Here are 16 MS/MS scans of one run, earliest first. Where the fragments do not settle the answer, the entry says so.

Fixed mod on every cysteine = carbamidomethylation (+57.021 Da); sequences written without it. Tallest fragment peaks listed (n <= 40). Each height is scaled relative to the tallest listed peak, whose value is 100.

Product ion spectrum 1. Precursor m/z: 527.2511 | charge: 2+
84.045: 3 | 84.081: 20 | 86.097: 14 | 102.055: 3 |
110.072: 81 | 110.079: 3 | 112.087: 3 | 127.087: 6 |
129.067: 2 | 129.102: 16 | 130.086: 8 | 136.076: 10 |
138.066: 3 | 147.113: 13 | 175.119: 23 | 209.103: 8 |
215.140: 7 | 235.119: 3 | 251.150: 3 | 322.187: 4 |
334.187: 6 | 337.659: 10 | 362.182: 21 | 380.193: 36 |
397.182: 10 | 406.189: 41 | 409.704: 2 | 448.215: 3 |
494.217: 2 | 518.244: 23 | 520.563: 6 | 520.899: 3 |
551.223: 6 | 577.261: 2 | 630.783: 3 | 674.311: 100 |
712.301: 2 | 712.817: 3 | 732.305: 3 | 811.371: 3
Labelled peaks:
mz,ion
84.045,Imm-E-H2O
86.097,Imm-L/I
102.055,a1
110.072,Imm-H
112.087,Imm-R-NH3
175.119,y1
215.140,a2
235.119,int(HP)
251.150,int(LH)
337.659,y6²⁺
362.182,b3-H2O
380.193,b3
397.182,y7-H2O²⁺
406.189,y7²⁺
448.215,y4
518.244,prec-H2O²⁺
577.261,y5
674.311,y6
811.371,y7
Proposed peptides: {"ELHPESADR": "good, 85%"}
Chemical formula: C43H68N14O17; Matched intensity: 75%; Cleavages seen: 5 of 8; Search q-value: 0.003; Observed mass: 1052.488 Da; Stretches of unproven order: E1-L2, S6-D8

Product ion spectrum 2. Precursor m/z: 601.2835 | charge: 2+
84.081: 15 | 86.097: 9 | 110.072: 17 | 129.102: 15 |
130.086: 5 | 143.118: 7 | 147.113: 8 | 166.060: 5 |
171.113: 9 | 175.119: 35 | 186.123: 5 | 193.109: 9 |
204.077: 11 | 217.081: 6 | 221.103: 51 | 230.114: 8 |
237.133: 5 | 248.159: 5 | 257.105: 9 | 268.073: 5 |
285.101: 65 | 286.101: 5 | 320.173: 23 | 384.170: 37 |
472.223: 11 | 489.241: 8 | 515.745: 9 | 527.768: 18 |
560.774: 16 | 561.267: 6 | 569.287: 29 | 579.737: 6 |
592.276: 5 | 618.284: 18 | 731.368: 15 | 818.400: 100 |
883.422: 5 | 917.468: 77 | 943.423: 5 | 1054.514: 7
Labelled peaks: none
Proposed peptides: none found
Observed mass: 1200.552 Da

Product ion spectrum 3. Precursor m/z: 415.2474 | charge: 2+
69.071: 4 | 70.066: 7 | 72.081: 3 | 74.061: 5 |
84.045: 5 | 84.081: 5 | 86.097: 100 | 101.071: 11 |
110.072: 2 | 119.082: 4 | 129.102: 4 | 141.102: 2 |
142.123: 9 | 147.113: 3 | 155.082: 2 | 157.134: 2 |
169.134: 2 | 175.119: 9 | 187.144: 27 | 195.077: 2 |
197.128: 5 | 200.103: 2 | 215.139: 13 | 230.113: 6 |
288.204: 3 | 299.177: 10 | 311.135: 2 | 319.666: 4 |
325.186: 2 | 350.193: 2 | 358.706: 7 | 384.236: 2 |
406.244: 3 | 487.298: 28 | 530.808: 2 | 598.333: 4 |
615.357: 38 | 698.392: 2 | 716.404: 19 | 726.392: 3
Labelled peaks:
mz,ion
74.061,Imm-T
84.045,Imm-Q-NH3
86.097,Imm-L/I
101.071,Imm-Q
175.119,y1
187.144,a2
197.128,b2-H2O
200.103,int(QA)
215.139,b2
230.113,int(TQ)
288.204,y2
325.186,b3-H2O
350.193,y6-NH3²⁺
358.706,y6²⁺
406.244,prec-H2O²⁺
487.298,y4
598.333,y5-NH3
615.357,y5
698.392,y6-H2O
716.404,y6
Proposed peptides: {"ITQAQIR": "good, 90%"}
Chemical formula: C35H64N12O11; Matched intensity: 81%; Cleavages seen: 5 of 6; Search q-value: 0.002; Observed mass: 828.480 Da; Stretches of unproven order: A4-Q5

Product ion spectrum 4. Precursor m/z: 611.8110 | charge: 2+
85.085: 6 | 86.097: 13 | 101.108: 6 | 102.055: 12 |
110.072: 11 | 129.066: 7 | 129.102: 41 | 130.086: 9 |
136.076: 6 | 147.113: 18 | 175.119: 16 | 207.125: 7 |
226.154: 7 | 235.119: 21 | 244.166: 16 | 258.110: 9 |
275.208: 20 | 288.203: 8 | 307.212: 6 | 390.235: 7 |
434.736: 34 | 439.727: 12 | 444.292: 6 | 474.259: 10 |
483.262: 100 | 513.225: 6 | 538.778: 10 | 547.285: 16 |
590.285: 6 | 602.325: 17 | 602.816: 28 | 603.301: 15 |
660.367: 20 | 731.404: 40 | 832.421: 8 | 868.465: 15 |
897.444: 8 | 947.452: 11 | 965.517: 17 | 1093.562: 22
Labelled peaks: none
Proposed peptides: unidentified
Observed mass: 1221.607 Da

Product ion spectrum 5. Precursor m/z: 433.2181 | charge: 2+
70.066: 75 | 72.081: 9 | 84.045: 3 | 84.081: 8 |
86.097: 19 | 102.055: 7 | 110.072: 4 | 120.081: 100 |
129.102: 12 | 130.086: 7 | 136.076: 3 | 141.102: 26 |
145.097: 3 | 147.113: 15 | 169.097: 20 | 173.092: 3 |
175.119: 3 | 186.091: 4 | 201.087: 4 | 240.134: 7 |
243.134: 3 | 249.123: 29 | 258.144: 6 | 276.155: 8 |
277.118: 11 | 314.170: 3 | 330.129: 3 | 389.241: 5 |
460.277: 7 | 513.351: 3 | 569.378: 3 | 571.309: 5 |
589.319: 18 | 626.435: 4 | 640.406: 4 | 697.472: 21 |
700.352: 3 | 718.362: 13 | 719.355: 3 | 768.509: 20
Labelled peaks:
mz,ion
84.045,Imm-E-H2O
84.081,Imm-K-NH3
86.097,Imm-L/I
102.055,Imm-E
120.081,Imm-F
129.102,y1-H2O
130.086,y1-NH3
147.113,y1
173.092,a2
201.087,b2
258.144,y2-H2O
276.155,y2
330.129,b3
389.241,y3
Proposed peptides: {"AEEFIEK": "fair, 65%"}
Observed mass: 864.422 Da

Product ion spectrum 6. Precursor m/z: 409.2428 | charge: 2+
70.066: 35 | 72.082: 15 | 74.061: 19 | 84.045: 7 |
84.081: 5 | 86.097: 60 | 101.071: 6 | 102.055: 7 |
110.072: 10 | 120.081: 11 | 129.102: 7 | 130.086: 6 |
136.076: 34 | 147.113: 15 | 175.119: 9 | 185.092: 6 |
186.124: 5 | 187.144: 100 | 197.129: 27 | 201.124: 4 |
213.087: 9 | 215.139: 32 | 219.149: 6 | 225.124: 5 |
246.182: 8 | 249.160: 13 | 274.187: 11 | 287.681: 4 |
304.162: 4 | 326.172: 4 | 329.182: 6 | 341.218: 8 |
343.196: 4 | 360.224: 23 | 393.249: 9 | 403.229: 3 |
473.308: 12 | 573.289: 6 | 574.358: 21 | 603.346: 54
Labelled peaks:
mz,ion
72.082,Imm-V
74.061,Imm-T
84.045,Imm-E-H2O
84.081,Imm-K-NH3
86.097,Imm-L/I
102.055,a1
129.102,y1-H2O
130.086,y1-NH3
147.113,y1
215.139,a2
225.124,b2-H2O
246.182,y2
287.681,y5²⁺
326.172,b3-H2O
329.182,int(TIN)
343.196,y3-NH3
360.224,y3
473.308,y4
574.358,y5
Proposed peptides: {"ELTINVK as its M+1 isotope": "good, 90%"}
Chemical formula: C36H65N9O12; Matched intensity: 41%; Cleavages seen: 5 of 6; Observed mass: 816.471 Da (M+1 peak); Stretches of unproven order: E1-L2

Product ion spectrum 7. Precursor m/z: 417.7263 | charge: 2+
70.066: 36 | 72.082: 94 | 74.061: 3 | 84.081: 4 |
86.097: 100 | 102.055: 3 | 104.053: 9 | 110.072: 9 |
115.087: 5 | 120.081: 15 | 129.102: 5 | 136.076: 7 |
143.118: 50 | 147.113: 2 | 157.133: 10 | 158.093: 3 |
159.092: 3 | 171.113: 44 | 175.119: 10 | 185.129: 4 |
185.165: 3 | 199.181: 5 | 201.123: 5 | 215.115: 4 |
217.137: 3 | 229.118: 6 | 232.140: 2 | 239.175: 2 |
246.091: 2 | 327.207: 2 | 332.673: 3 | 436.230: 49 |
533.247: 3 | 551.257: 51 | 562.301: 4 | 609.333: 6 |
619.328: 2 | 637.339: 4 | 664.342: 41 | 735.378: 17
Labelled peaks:
mz,ion
72.082,Imm-V
86.097,Imm-L/I
120.081,Imm-F
143.118,a2
157.133,int(AL-CO)
158.093,y1-NH3
171.113,b2
175.119,y1
185.129,int(AL)
201.123,int(LD-CO)
229.118,int(LD)
332.673,y5²⁺
436.230,y3
533.247,y4-H2O
551.257,y4
664.342,y5
735.378,y6
Proposed peptides: {"VALDFNR": "speculative, 25%", "VADLFNR": "speculative, 5%"}
These differ by one swap of neighbours.
Observed mass: 833.438 Da

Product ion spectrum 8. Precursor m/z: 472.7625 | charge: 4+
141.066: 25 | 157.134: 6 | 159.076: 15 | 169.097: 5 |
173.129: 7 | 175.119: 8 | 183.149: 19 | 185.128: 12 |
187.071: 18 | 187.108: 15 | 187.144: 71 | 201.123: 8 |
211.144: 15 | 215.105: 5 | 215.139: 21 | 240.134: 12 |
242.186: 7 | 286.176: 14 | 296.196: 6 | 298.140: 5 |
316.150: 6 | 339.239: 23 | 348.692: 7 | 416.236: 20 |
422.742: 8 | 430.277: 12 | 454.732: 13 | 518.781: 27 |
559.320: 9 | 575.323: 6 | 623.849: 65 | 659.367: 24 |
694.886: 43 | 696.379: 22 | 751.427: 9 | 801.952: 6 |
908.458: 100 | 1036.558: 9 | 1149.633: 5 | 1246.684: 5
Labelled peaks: none
Proposed peptides: no confident match
Observed mass: 1887.021 Da

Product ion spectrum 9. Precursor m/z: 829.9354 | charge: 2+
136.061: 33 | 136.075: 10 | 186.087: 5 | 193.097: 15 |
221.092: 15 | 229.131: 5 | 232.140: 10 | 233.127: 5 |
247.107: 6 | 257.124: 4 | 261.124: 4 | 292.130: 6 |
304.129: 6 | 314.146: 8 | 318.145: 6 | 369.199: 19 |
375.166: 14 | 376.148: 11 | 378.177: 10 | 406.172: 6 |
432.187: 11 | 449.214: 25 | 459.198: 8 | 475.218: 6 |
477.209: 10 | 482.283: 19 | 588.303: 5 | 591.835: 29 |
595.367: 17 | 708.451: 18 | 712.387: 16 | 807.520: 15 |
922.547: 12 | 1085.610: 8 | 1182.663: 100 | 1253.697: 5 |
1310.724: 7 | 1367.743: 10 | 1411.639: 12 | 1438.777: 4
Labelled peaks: none
Proposed peptides: unidentified
Observed mass: 1657.856 Da

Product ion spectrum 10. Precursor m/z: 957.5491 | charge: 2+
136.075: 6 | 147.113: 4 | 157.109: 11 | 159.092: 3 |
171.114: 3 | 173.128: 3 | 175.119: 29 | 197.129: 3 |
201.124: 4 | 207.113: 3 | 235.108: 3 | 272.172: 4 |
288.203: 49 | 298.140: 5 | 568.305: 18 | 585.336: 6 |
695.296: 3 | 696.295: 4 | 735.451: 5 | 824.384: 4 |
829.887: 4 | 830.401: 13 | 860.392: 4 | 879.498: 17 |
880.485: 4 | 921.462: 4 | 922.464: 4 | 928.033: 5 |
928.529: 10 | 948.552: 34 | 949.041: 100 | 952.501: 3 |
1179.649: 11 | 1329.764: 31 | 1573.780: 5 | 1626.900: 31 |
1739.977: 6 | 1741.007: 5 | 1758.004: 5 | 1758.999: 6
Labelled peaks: none
Proposed peptides: unknown
Observed mass: 1913.084 Da

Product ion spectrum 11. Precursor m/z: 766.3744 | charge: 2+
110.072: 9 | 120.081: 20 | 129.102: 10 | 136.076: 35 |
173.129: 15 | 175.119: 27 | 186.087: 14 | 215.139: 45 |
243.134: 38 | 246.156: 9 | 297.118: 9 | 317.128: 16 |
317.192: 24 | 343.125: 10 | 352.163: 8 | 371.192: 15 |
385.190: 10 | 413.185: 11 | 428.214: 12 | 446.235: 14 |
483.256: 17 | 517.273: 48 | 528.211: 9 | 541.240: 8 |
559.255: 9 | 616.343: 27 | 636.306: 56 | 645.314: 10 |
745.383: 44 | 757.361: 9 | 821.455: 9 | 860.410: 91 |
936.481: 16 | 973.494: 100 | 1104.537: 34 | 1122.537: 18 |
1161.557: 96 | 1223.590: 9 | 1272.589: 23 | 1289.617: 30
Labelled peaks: none
Proposed peptides: none found
Observed mass: 1530.734 Da

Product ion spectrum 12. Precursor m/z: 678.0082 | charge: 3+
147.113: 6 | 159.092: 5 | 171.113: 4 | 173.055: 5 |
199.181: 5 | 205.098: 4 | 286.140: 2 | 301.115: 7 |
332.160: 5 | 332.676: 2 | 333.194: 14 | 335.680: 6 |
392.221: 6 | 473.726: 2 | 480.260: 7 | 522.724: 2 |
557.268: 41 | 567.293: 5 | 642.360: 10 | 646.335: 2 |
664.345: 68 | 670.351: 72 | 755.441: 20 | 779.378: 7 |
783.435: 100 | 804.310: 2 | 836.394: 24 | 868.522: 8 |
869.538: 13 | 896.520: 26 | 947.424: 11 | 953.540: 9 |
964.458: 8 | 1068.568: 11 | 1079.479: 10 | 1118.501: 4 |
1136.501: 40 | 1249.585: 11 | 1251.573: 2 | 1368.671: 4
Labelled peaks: none
Proposed peptides: not identified
Observed mass: 2031.003 Da

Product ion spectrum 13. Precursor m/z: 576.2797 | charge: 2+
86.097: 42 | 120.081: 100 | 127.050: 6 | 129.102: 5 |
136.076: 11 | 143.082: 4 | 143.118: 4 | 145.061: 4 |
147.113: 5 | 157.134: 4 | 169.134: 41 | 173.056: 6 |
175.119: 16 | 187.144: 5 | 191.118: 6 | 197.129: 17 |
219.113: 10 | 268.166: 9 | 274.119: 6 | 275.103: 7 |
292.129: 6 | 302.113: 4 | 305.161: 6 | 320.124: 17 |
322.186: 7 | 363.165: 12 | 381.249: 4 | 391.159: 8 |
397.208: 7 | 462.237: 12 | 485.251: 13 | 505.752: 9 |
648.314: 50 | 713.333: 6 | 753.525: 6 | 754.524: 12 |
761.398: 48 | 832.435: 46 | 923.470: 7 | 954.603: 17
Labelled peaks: none
Proposed peptides: unassigned
Observed mass: 1150.545 Da

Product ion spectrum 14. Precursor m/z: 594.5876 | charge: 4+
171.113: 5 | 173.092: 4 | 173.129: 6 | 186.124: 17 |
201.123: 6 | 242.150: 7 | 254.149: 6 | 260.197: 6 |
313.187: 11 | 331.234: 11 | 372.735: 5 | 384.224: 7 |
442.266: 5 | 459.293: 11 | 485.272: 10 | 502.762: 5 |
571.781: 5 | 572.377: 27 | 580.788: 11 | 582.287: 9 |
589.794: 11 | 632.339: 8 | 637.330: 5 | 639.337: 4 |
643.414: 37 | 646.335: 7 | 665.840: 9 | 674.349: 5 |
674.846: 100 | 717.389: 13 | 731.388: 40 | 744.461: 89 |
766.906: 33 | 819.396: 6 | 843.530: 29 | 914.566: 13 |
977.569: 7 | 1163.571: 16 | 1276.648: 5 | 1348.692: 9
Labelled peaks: none
Proposed peptides: no peptide assigned
Observed mass: 2374.321 Da

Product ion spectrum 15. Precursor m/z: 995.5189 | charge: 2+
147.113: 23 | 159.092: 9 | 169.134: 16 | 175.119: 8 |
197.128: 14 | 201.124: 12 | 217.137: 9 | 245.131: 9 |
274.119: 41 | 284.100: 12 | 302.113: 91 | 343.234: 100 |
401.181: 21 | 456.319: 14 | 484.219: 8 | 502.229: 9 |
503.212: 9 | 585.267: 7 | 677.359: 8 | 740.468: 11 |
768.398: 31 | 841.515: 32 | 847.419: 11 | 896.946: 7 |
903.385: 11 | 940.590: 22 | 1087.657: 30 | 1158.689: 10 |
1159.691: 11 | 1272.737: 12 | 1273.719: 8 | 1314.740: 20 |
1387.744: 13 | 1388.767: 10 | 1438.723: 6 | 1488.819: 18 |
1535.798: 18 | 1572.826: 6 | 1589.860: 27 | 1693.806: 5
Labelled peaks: none
Proposed peptides: none found
Observed mass: 1989.023 Da

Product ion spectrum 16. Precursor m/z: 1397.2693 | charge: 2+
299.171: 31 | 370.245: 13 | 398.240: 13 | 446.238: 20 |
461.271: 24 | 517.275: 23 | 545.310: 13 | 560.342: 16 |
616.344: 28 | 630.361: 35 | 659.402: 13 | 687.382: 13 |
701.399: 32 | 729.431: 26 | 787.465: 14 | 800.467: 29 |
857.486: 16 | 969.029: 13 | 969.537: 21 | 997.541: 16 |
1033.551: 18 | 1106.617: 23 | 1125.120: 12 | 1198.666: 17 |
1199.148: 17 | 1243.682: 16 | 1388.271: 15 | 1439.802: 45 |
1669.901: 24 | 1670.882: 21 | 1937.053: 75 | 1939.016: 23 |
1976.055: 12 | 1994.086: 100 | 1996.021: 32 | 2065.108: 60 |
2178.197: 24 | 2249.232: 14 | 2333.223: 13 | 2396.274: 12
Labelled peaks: none
Proposed peptides: not identified
Observed mass: 2792.524 Da

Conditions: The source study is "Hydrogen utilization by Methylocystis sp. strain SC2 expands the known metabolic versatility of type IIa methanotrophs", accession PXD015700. Sample from Methylocystis hydrogenophila. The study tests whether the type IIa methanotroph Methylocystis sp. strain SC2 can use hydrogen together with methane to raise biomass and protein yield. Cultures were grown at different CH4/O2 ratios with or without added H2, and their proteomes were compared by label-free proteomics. Conditions of this sample: strain: SC2; material: cells. Digestion: trypsin. Instrument = Q Exactive.